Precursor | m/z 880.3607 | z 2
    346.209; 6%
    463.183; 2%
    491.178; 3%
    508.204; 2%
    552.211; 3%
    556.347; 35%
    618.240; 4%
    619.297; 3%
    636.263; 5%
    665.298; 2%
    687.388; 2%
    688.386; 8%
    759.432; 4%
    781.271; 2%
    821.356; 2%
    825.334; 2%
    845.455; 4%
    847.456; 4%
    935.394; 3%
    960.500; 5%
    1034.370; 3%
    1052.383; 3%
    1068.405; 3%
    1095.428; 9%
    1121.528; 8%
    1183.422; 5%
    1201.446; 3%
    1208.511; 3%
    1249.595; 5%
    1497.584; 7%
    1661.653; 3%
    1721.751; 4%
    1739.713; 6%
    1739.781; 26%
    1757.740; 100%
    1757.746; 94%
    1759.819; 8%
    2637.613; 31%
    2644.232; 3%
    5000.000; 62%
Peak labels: 619.297 [y5], 821.356 [y7 +SD], 935.394 [y8 +N], 1095.428 [y9 +C[+57.0215]], 1208.511 [y10 +I], 1497.584 [y12 +C[+57.0215]E], 552.211 [b4], 665.298 [b5 +I], 825.334 [b6 +C[+57.0215]]
Match: VYC[+57.0215]EIC[+57.0215]NSDVDEEK (confidence 90%)
Mods: carbamidomethylation on C3 and carbamidomethylation on C6 | Formula: C71H110N18O30S2 | Calculated mass: 1758.7077 Da | Precursor error: -0.5 ppm | Matched intensity: 7% | Cleavages seen: 6 of 13 | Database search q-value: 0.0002 | Measured neutral mass: 1758.707 Da

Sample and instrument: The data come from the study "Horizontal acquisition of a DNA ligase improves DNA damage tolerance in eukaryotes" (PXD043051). Species of origin: Adineta vaga. The sample: material: whole animal soluble protein extract. The peptides result from digestion with trypsin. Spectra were acquired on timsTOF Pro.